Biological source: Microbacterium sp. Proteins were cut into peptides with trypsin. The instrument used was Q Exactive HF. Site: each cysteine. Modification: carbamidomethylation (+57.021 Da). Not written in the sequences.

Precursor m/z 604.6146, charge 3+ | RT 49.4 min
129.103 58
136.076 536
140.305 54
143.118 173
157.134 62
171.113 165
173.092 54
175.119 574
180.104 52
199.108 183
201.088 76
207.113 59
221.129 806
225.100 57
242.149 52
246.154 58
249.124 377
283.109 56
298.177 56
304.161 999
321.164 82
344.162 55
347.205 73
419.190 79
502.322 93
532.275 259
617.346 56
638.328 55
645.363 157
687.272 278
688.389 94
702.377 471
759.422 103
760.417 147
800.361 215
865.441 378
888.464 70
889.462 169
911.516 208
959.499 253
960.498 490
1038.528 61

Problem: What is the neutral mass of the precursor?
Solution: (m/z − 1.00728) × 3 = 1810.822 Da.

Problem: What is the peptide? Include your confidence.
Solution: FSHDEAIM[Oxidation]YGIIDER
ID confidence: 99%
Lower-ranked matches: nothing close

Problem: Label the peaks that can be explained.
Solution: {"136.08": "immonium Y", "143.12": "int(GI-CO)", "171.11": "int(GI)", "173.09": "int(EA-CO)", "175.12": "y1+", "201.09": "int(EA)", "207.11": "a2+", "225.10": "int(SH)", "304.16": "y2+", "419.19": "y3+", "532.28": "y4+", "645.36": "y5+", "687.27": "b6+", "702.38": "y6+", "800.36": "b7+", "865.44": "y7+"}

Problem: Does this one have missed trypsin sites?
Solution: None were missed.

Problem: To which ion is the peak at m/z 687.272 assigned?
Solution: Assignment for m/z 687.272: b6+, i.e. the first 6 residues (FSHDEA), charge 1+.